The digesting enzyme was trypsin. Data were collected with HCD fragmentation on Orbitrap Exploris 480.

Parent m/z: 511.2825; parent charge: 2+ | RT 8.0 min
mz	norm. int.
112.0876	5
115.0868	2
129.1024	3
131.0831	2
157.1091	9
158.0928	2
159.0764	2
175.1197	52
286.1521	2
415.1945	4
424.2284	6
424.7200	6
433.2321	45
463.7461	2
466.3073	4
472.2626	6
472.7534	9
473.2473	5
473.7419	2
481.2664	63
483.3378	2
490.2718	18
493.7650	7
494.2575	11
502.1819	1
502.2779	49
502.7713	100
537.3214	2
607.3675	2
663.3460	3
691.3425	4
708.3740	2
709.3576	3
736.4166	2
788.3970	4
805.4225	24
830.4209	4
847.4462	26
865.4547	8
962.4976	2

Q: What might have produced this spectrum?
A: REEIYRR
Match probability: 0.95

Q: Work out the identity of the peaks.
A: 112.0876 = R-NH3 immonium | 157.1091 = y1-H2O | 158.0928 = y1-NH3 | 175.1197 = y1 | 286.1521 = b2 | 415.1945 = b3 | 424.2284 = b6++ | 424.7200 = y6-NH3++ | 433.2321 = y6++ | 502.2779 = parent-H2O++ | 502.7713 = parent-NH3++ | 607.3675 = y4 | 663.3460 = a5 | 691.3425 = b5 | 736.4166 = y5 | 830.4209 = b6-NH3 | 847.4462 = b6 | 865.4547 = y6

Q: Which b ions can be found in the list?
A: b2, b3, b5 and b6.

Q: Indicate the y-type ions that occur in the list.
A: y1, y4, y5 and y6.

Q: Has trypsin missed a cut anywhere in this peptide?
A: Missed sites: 2, after R1 and R6.

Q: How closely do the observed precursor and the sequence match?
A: The calculated value is m/z 511.2805, and the resulting error is +3.9 ppm.